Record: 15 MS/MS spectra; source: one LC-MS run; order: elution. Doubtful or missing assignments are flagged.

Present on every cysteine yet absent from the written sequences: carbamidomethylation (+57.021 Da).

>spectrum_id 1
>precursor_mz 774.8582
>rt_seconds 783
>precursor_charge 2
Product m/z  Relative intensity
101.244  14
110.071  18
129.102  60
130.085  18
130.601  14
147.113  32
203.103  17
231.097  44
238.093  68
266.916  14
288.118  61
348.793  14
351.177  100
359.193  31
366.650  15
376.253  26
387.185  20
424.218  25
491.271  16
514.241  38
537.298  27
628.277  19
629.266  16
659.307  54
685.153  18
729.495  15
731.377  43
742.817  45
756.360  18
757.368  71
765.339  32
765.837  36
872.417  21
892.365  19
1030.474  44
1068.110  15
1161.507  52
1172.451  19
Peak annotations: y1 +K at 147.11, y3 +TK at 376.25, y7 at 872.42, y9 +GT at 1030.47, y10 +M at 1161.51, y12++ +GV at 659.31, b2 +TE at 231.10, b3 +G at 288.12, b4 +V at 387.19, b11 at 1172.45, y1-H2O at 129.10, y1-NH3 at 130.09, a2 at 203.10, a4 at 359.19, parent-H2O++ at 765.34, parent-NH3++ at 765.84, Imm-H at 110.07
Call: TEGVMGTHDEDTKK picked at isotope +1
Confidence in the match: 99%
Mods: none | Molecular formula: C62H102N18O26S | From protein: Phospholipase D (AXG93_492s1150, A0A176W3I9) | Taxon: Marchantia polymorpha | Residues the ladder does not order: T1-E2, G6-T7, H8-D11, T12-K13

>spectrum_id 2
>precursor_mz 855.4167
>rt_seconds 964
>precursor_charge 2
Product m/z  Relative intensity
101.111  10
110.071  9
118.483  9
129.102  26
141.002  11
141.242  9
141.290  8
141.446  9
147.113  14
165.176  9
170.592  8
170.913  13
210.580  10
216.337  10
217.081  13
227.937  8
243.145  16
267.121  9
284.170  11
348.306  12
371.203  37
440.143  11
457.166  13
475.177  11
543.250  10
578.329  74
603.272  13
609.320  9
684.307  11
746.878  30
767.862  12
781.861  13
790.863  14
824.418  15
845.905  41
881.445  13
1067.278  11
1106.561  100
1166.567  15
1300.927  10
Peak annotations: y1 +K at 147.11, y2 +H at 284.17, y3 +S at 371.20, y5 +GD at 543.25, y8 +PAL at 824.42, y9 +G at 881.45, y11 +PQ at 1106.56, y15++ at 746.88, b2 +SE at 217.08, b5 +GSN at 475.18, b6 +K at 603.27, b12 at 1166.57, b16++ at 781.86, y1-H2O at 129.10, y12-NH3++ at 609.32, b5-H2O at 457.17, parent-H2O++ at 845.91, int. NK at 243.15, Imm-H at 110.07
Call: SEGSNKPQGPALGDSHK picked at isotope +1
Confidence in the match: 99%
Mods: none | Molecular formula: C70H113N23O27 | From protein: BAT2 N-terminal domain-containing protein (AXG93_1487s1160, A0A176WN51) | Taxon: Marchantia polymorpha | Residues the ladder does not order: S1-E2, G3-N5, P7-Q8, P10-L12, G13-D14

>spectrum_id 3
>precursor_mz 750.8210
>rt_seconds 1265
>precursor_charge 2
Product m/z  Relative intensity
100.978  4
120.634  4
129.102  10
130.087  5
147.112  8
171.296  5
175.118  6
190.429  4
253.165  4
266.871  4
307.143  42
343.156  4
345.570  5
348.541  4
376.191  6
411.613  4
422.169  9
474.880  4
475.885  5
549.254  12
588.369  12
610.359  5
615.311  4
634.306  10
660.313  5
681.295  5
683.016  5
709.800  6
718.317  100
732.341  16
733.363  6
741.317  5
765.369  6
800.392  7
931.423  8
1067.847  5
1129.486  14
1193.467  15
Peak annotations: y1 +K at 147.11, y2 +C at 307.14, y3 +D at 422.17, b5 at 615.31, b8 +GAG at 800.39, b9 +M at 931.42, y1-H2O at 129.10, y1-NH3 at 130.09, b2-NH3 at 253.17, b11-CH4SO at 1129.49, parent-CH4SO++ at 718.32, parent-H2O++ at 741.32
Call: LRDETGAGMM(+15.99)DCK picked at isotope +1
Confidence in the match: 95%
Runners-up: LRDETGAGM(+15.99)MDCK picked at isotope +1 (confidence 5%)
Localization is not certain.
Mods: oxidation on M10 | Molecular formula: C57H98N18O23S3 | From protein: Elongation factor Ts, mitochondrial (EFTS, A0A176WAV9) | Taxon: Marchantia polymorpha | Residues the ladder does not order: L1-T5, G6-G8

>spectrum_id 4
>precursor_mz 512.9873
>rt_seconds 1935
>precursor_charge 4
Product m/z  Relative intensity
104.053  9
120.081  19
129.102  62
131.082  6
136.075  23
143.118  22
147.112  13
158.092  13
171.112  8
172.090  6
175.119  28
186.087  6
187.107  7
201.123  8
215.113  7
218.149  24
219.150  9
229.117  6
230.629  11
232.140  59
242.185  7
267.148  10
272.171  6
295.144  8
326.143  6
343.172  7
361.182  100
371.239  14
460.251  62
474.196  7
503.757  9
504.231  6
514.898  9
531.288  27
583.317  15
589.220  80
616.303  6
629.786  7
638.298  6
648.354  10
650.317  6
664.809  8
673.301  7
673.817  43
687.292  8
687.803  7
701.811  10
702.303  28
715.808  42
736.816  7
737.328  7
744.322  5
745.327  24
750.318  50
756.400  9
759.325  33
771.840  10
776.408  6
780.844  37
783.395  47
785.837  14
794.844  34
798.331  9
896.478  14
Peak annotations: y1 +R at 175.12, y2 +G at 232.14, y3 +E at 361.18, y4 +V at 460.25, y4++ at 230.63, y5 +A at 531.29, y13++ at 673.82, b4 at 474.20, b5 +D at 589.22, b6 +L at 702.30, b12++ at 687.29, b13++ +G at 715.81, b14++ +S at 759.33, b15++ +A at 794.84, y1-NH3 at 158.09, y2-NH3 at 215.11, y3-H2O at 343.17, y3-H2O++ at 172.09, y13-H2O++ at 664.81, b14-H2O++ at 750.32, b15-H2O++ at 785.84, int. AV-CO at 143.12, int. AV at 171.11, int. DL-CO at 201.12, int. DL at 229.12
Call: DRDSDLPDRESSGSAVEGR picked at isotope +1
Confidence in the match: 99%
Mods: none | Molecular formula: C79H130N28O36 | Residues the ladder does not order: D1-S4, P7-S12

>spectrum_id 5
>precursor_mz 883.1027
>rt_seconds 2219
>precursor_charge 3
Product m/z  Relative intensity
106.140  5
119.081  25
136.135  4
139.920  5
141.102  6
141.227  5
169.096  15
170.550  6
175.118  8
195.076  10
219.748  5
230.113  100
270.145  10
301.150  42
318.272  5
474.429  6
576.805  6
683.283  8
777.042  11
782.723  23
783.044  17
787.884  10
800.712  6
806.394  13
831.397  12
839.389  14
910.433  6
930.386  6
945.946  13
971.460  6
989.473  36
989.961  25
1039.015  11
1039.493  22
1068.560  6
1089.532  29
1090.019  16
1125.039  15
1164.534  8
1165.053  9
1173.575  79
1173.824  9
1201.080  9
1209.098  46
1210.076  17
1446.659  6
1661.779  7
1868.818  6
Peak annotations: y15++ at 787.88, y16 +S at 1661.78, y16++ at 831.40, y18++ +TQ at 945.95, y19++ +S at 989.47, y20++ +V at 1039.02, y21++ +T at 1089.53, y22++ +A at 1125.04, y23++ +P at 1173.58, y23+++ at 782.72, y24++ +A at 1209.10, y24+++ at 806.39, b2 +TQ at 230.11, b3 +A at 301.15, b24++ at 1201.08, y23-NH3++ at 1165.05, b21-H2O++ at 1039.49, int. AP-CO at 141.10, int. AP at 169.10, int. PAT at 270.15
Call: TQAPATVSTQSGAQQQGSNRPMSSVK picked at isotope +1
Confidence in the match: 90%
Mods: none | Molecular formula: C106H180N36O41S | From protein: histone acetyltransferase (AXG93_2646s1050, A0A176W5V0) | Taxon: Marchantia polymorpha | Residues the ladder does not order: T1-Q2, T9-Q10, G12-S24, V25-K26

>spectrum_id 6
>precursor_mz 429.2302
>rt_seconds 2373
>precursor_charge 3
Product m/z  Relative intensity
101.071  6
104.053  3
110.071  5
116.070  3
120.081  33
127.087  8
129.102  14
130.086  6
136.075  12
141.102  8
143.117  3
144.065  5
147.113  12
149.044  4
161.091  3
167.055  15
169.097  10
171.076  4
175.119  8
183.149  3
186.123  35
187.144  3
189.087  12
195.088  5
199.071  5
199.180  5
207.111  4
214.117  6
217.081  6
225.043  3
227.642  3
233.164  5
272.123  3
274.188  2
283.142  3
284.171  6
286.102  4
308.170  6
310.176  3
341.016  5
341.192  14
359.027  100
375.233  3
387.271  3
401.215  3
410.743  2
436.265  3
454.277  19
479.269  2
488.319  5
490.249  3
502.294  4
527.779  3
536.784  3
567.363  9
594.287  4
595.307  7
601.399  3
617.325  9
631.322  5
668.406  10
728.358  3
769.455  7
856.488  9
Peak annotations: y1 +K at 147.11, y2 +H at 284.17, y3 +G at 341.19, y4 +L at 454.28, y4++ at 227.64, y5 +I at 567.36, y6 +T at 668.41, y7 +T at 769.46, y8 +S at 856.49, y9++ +T at 479.27, y10++ +D at 536.78, b2 +NV at 214.12, y1-H2O at 129.10, y1-NH3 at 130.09, y4-H2O at 436.27, y10-H2O++ at 527.78, a2 at 186.12, int. LGH at 308.17, Imm-H at 110.07
Call: NVDTSTTILGHK
Confidence in the match: 99%
Mods: none | Molecular formula: C54H92N16O20 | Mass error: +1.1 ppm | Cleavage: one end was not made by the enzyme | Residues the ladder does not order: N1-V2

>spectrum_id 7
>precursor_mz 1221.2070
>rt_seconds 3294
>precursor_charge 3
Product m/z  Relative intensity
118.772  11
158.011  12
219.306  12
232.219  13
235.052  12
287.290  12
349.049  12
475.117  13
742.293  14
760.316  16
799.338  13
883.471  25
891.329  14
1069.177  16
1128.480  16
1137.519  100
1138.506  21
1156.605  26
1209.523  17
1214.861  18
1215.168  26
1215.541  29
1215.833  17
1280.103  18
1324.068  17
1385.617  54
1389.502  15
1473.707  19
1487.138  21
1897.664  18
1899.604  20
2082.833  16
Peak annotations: y8 at 883.47, y14 at 1473.71, y21++ at 1137.52, y26++ at 1385.62, b8 at 760.32, b8-H2O at 742.29, parent-H2O+++ at 1214.86
Call: ESEATGNAMPDNAVPHGEENHPSSGFDGQVVSHTR picked at isotope +1
Confidence in the match: 60%
Runners-up: something unlisted (confidence 40%)

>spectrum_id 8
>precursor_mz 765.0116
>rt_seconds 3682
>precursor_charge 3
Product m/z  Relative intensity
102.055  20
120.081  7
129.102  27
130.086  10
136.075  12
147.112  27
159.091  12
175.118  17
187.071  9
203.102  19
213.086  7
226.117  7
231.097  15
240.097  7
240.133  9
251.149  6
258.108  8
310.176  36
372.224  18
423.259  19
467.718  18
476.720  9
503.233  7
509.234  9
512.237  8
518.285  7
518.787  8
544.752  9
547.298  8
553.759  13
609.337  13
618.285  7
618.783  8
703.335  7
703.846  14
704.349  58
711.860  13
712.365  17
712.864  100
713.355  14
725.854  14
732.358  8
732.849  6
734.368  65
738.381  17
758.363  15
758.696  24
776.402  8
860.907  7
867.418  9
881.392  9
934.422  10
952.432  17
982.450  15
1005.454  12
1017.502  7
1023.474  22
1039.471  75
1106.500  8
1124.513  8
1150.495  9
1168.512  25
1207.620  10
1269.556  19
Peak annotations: y1 +K at 147.11, y2 +Y at 310.18, y3 +I at 423.26, y4 +W at 609.34, y5 +E at 738.38, y6 +E at 867.42, y7 +D at 982.45, y8 +G at 1039.47, y9 +E at 1168.51, y10 +T at 1269.56, b7 at 881.39, b8 +A at 952.43, b8++ at 476.72, b9 +A at 1023.47, b9++ at 512.24, b10 +T at 1124.51, y1-H2O at 129.10, y1-NH3 at 130.09, y9-H2O at 1150.50, b2-H2O at 240.13, b8-H2O at 934.42, b8-H2O++ at 467.72, b9-H2O at 1005.45, b9-H2O++ at 503.23, b10-H2O at 1106.50, b10-H2O++ at 553.76, b11-H2O++ at 618.29, a1 at 102.06, int. DA at 187.07, int. TE-CO at 203.10, int. TE-H2O at 213.09, int. TE at 231.10, int. HL at 251.15, int. DAA at 258.11, int. HLEE at 509.23, Imm-Y at 136.08, Imm-W at 159.09, b11-H2O++ isotope at 618.78
Call: EKHLEEDAATEGDEEWIYK picked at isotope +1
Confidence in the match: 90%
Mods: none | Molecular formula: C100H146N24O38 | From protein: phenylalanine--tRNA ligase (AXG93_3340s1210, A0A176VSH9) | Taxon: Marchantia polymorpha | Residues the ladder does not order: E1-D7

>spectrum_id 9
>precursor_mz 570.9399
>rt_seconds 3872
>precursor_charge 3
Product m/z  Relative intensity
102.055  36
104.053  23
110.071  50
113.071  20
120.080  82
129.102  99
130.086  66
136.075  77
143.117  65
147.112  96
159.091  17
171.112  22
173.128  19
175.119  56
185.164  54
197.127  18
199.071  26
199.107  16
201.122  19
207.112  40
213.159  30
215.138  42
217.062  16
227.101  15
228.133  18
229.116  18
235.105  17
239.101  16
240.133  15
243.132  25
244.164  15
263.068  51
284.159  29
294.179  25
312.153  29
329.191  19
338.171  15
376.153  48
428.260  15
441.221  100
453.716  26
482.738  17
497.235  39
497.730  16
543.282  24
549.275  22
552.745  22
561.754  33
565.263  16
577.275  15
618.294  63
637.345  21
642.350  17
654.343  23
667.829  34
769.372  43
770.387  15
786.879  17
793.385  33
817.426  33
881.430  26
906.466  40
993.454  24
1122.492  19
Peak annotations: y1 +K at 147.11, y5++ at 284.16, y6 +S at 654.34, y7 +D at 769.37, y8++ +H at 453.72, y9 +S at 993.45, y9++ at 497.24, y10 +E at 1122.49, y10++ at 561.75, y11++ +I at 618.29, y12++ +V at 667.83, b2 +M(+15.99)D at 263.07, b3 +L at 376.15, y1-H2O at 129.10, y1-NH3 at 130.09, y10-H2O++ at 552.75, b2-CH4SO at 199.07, b3-CH4SO at 312.15, parent-CH4SO+++ at 549.28, Imm-E at 102.06, Imm-M at 104.05, Imm-H at 110.07, Imm-F at 120.08
Call: M(+15.99)DLVIESHDSSFSVK picked at isotope +1
Confidence in the match: 99%
Mods: oxidation on M1 | Molecular formula: C73H116N18O27S | Residues the ladder does not order: M1-D2, S11-V14

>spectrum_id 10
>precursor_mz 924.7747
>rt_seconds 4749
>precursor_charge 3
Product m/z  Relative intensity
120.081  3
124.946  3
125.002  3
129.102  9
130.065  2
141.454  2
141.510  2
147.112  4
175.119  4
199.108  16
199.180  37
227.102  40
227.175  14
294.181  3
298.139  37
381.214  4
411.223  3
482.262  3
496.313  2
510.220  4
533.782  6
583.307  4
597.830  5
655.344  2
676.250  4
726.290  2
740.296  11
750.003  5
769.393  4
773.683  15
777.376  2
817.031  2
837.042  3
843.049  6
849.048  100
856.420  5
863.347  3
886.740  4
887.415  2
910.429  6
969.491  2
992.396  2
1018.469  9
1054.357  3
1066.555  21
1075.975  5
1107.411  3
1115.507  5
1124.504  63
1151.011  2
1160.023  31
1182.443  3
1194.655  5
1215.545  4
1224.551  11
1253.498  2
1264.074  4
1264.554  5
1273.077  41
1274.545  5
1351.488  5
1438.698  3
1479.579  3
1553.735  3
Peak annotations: y1 +K at 147.11, y2 +F at 294.18, y3 +S at 381.21, y4 +T at 482.26, y5 +T at 583.31, y6 +W at 769.39, y7 +S at 856.42, y8 +L at 969.49, y9 +P at 1066.56, y9++ at 533.78, y10 +K at 1194.66, y10++ at 597.83, y11++ +D at 655.34, y12 +E at 1438.70, y13 +D at 1553.74, y13++ at 777.38, y15++ +HE at 910.43, y17++ +SE at 1018.47, y18++ +D at 1075.98, y19++ +P at 1124.50, y20++ +A at 1160.02, y21++ +E at 1224.55, y22++ +P at 1273.08, y22+++ at 849.05, y23+++ +L at 886.74, b2 +LL at 227.18, y1-H2O at 129.10, y19-H2O++ at 1115.51, y20-H2O++ at 1151.01, y21-H2O++ at 1215.55, y22-H2O++ at 1264.07, y22-NH3++ at 1264.55, a2 at 199.18, int. PE-CO at 199.11, int. PE at 227.10, int. PEA at 298.14, int. LPEA at 411.22, int. PEAPD at 510.22, Imm-F at 120.08
Call: LLPEAPDSEHEDEDKPLSWTTSFK picked at isotope +1
Confidence in the match: 99%
Mods: none | Molecular formula: C123H183N29O44 | From protein: LysM domain-containing protein (AXG93_4448s1050, A0A176VD03) | Taxon: Marchantia polymorpha | Residues the ladder does not order: S8-E9, H10-E11

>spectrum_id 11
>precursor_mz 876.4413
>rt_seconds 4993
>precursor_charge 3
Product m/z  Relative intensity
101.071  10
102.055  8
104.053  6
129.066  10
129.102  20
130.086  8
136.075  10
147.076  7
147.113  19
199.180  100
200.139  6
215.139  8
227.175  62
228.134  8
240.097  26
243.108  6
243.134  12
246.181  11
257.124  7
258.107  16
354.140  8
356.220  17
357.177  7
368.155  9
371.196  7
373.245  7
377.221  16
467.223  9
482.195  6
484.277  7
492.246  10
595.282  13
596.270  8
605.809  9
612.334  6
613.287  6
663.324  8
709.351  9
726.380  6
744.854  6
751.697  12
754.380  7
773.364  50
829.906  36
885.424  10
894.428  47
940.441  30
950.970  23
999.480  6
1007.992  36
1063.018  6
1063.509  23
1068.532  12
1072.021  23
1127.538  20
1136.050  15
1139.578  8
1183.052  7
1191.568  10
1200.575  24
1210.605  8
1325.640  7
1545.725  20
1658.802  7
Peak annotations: y1 +K at 147.11, y2 +V at 246.18, y3 +M at 377.22, y4 +D at 492.25, y6 +YV at 754.38, y8 +GE at 940.44, y9 +K at 1068.53, y10 +A at 1139.58, y11 +A at 1210.61, y11++ at 605.81, y12 +D at 1325.64, y12++ at 663.32, y13++ +Y at 744.85, y14 +G at 1545.73, y14++ at 773.36, y15 +I at 1658.80, y15++ at 829.91, y16++ +E at 894.43, y17++ +L at 950.97, y18++ +N at 1007.99, y19++ +Q at 1072.02, y20++ +Q at 1136.05, y21++ +E at 1200.58, b2 +LL at 227.18, b3 +E at 356.22, b4 +Q at 484.28, b5 +Q at 612.33, b6 +N at 726.38, y1-H2O at 129.10, y1-NH3 at 130.09, y16-H2O++ at 885.42, y18-NH3++ at 999.48, y19-H2O++ at 1063.02, y19-NH3++ at 1063.51, y20-NH3++ at 1127.54, y21-H2O++ at 1191.57, b6-NH3 at 709.35, a2 at 199.18, int. AK at 200.14, int. LE-CO at 215.14, int. NL at 228.13, int. EQ-H2O at 240.10, int. QN at 243.11, int. LE at 243.13, int. QQ at 257.12, int. EQ at 258.11, int. NLE at 357.18, Imm-Q at 101.07, Imm-E at 102.06, Imm-M at 104.05, Imm-Y at 136.08
Call: LLEQQNLEIGYDAAKGEYVDMVK picked at isotope +1
Confidence in the match: 99%
Mods: none | Molecular formula: C116H184N28O39S | Residues the ladder does not order: G16-E17, Y18-V19

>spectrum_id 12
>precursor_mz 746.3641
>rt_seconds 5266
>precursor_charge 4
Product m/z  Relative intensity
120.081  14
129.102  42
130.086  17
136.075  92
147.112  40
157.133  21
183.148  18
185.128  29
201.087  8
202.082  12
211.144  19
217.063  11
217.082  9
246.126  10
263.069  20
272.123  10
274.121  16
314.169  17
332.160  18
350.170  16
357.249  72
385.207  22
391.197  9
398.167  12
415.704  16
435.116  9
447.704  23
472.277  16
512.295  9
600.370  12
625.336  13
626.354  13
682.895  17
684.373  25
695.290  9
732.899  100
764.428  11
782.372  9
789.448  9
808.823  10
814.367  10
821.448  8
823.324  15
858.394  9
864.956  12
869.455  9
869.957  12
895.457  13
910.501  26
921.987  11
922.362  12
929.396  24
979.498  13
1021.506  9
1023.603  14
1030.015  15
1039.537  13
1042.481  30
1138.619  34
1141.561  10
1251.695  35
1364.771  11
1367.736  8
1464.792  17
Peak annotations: y1 +K at 147.11, y3 +PI at 357.25, y4 +D at 472.28, y5 +K at 600.37, y7 +YF at 910.50, y8 +L at 1023.60, y8++ at 512.30, y9 +D at 1138.62, y10 +I at 1251.70, y10++ at 626.35, y11 +I at 1364.77, y11++ at 682.90, y12++ +Y at 764.43, y13++ +N at 821.45, y14++ +S at 864.96, y15++ +N at 921.99, y16++ +D at 979.50, y17++ +T at 1030.02, b2 +M(+15.99)D at 263.07, b4 +GD at 435.12, b7 +KPY at 823.32, b14++ at 808.82, y1-H2O at 129.10, y1-NH3 at 130.09, y17-NH3++ at 1021.51, b8-CH4SO at 858.39, int. PI-CO at 183.15, int. NS at 202.08, int. PI at 211.14, int. TD at 217.08, int. NYI at 391.20, Imm-F at 120.08, Imm-Y at 136.08
Call: M(+15.99)DGDKPYVTDNSNYIIDLYFKDPIK picked at isotope +2
Confidence in the match: 99%
Mods: oxidation on M1 | Molecular formula: C135H202N30O44S | From protein: ribose-5-phosphate isomerase (AXG93_855s1030, A0A176VWL8) | Taxon: Marchantia polymorpha | Residues the ladder does not order: M1-D2, G3-D4, K5-Y7, Y19-F20, P23-I24

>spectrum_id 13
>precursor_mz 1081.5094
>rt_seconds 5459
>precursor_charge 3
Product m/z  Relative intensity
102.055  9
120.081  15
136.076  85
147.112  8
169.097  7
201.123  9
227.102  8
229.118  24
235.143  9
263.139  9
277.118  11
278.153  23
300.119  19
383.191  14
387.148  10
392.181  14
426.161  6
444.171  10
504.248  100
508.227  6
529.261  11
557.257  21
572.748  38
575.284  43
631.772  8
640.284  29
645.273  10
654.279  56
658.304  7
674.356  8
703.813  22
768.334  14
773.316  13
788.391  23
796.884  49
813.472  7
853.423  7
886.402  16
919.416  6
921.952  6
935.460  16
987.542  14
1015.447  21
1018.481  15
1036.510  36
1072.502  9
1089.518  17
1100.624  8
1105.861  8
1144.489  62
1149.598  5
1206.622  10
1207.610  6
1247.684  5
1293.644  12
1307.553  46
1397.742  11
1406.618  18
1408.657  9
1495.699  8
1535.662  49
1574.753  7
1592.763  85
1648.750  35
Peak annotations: y1 +K at 147.11, y2 +M at 278.15, y4 +PE at 504.25, y5 +A at 575.28, y6 +V at 674.36, y7 +N at 788.39, y8 +F at 935.46, y9 +T at 1036.51, y10 +I at 1149.60, y11 +G at 1206.62, y12 +S at 1293.64, y14 +SD at 1495.70, y15 +P at 1592.76, y15++ at 796.88, y16++ +I at 853.42, b7 at 773.32, b8 +L at 886.40, b9 +E at 1015.45, b9++ at 508.23, b10 +E at 1144.49, b10++ at 572.75, b11 +Y at 1307.55, b11++ at 654.28, b12 +V at 1406.62, b12++ at 703.81, b13 +E at 1535.66, b13++ at 768.33, b14 +I at 1648.75, y15-H2O at 1574.75, b11-H2O++ at 645.27, int. AP at 169.10, int. VE-CO at 201.12, int. PE at 227.10, int. VE at 229.12, int. YV-CO at 235.14, int. YV at 263.14, int. PSD at 300.12, int. PSDS at 387.15, int. EYV at 392.18, int. PSDSG at 444.17, int. PSDSGI at 557.26, Imm-E at 102.06, Imm-F at 120.08, Imm-Y at 136.08
Call: SGQFSHELEEYVEIPSDSGITFNVAPEMK picked at isotope +2
Confidence in the match: 99%
Mods: none | Molecular formula: C143H214N34O50S | Residues the ladder does not order: S1-E7, S16-D17, P26-E27

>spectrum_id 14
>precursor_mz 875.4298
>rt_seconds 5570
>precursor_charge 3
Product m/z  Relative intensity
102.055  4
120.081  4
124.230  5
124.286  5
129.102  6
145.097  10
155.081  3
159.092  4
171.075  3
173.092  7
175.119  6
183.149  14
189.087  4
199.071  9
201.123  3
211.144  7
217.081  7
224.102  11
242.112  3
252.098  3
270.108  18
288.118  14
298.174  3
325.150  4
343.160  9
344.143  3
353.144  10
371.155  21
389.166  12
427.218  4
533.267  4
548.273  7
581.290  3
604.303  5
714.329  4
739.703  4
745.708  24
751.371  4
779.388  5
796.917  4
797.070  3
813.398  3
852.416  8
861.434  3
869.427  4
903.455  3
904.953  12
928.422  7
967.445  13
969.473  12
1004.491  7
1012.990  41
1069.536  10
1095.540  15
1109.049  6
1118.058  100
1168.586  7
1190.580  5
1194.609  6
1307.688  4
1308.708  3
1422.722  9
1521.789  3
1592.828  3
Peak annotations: y1 +R at 175.12, y5 at 533.27, y6 +A at 604.30, y7 +F at 751.37, y8 +T at 852.42, y9 +D at 967.45, y10 +K at 1095.54, y10++ at 548.27, y11 +V at 1194.61, y12 +L at 1307.69, y13 +D at 1422.72, y14 +V at 1521.79, y15 +A at 1592.83, y15++ at 796.92, y16++ +E at 861.43, y17++ +S at 904.95, y18++ +E at 969.47, y19++ +S at 1012.99, y20++ +L at 1069.54, y21++ +P at 1118.06, y22++ +T at 1168.59, y22+++ at 779.39, b2 +ES at 217.08, b3 +A at 288.12, b4 +T at 389.17, y21-H2O++ at 1109.05, b2-H2O at 199.07, b3-H2O at 270.11, b4-H2O at 371.16, b6-H2O at 581.29, a1 at 102.06, a2 at 189.09, int. AT-CO at 145.10, int. AT-H2O at 155.08, int. AT at 173.09, int. PL-CO at 183.15, int. LS at 201.12, int. PL at 211.14, int. PLS at 298.17, int. PLSE at 427.22, Imm-F at 120.08
Call: ESATPLSESEAVDLVKDTFASAAER picked at isotope +1
Confidence in the match: 99%
Mods: none | Molecular formula: C111H179N29O44 | From protein: Proteasome subunit beta (AXG93_154s1130, A0A176VI70) | Taxon: Marchantia polymorpha | Residues the ladder does not order: E1-S2, S21-E24

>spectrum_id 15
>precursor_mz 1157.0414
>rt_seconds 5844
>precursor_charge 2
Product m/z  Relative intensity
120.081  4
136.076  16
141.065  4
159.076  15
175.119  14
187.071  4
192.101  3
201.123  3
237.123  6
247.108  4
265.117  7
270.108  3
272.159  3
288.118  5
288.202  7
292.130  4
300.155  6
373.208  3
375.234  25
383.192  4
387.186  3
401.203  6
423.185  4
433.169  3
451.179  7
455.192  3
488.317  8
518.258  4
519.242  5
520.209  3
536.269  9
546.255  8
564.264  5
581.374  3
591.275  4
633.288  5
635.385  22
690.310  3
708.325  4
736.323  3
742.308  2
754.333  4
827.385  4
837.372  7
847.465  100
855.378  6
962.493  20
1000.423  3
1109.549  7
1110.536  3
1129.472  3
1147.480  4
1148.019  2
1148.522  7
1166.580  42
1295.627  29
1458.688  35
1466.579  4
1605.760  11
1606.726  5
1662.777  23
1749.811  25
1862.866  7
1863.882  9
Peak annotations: y1 +R at 175.12, y2 +I at 288.20, y3 +S at 375.23, y4 +I at 488.32, y5 +F at 635.39, y7 +PD at 847.47, y8 +D at 962.49, y9 +F at 1109.55, y10 +G at 1166.58, y11 +E at 1295.63, y12 +Y at 1458.69, y13 +F at 1605.76, y14 +G at 1662.78, y15 +S at 1749.81, y16 +L at 1862.87, b2 +YT at 265.12, b4 +N(+0.98)A at 451.18, b5 +L at 564.26, b7 +SG at 708.33, b8 +F at 855.38, b10 +YE at 1147.48, b2-H2O at 247.11, b4-H2O at 433.17, b5-H2O at 546.26, b6-H2O at 633.29, b7-H2O at 690.31, b8-H2O at 837.37, b9-H2O at 1000.42, b10-H2O at 1129.47, a2 at 237.12, a4 at 423.19, a5 at 536.27, parent-H2O++ at 1148.02, parent-NH3++ at 1148.52, int. N(+0.98)A-CO at 159.08, int. N(+0.98)A at 187.07, int. LS at 201.12, int. TN(+0.98)A-H2O at 270.11, int. ALS at 272.16, int. TN(+0.98)A at 288.12, int. SGF at 292.13, int. N(+0.98)AL at 300.16, int. N(+0.98)ALS at 387.19, int. TN(+0.98)AL at 401.20, int. SGFY at 455.19, Imm-F at 120.08, Imm-Y at 136.08, y16 isotope at 1863.88
Call: YTN(+0.98)ALSGFYEGFDPDFISIR
Confidence in the match: 98%
Mods: deamidation on N3 | Molecular formula: C108H149N23O34 | Mass error: +2.0 ppm | Residues the ladder does not order: Y1-T2, N3-A4, P14-D15

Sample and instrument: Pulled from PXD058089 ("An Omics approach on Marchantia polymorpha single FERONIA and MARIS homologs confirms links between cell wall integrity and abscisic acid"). The sample analysed here came from Marchantia polymorpha. The sample: run type: fraction series; material: thallus with rhizoids; pooled conditions: Tak-1, Tak-2, Mpfer-1, Mpmri-1; extract: strong cation exchange fractionation; fraction: SCX fraction 7. The proteins underwent trypsin digestion. Data were collected with HCD fragmentation on Q Exactive Plus.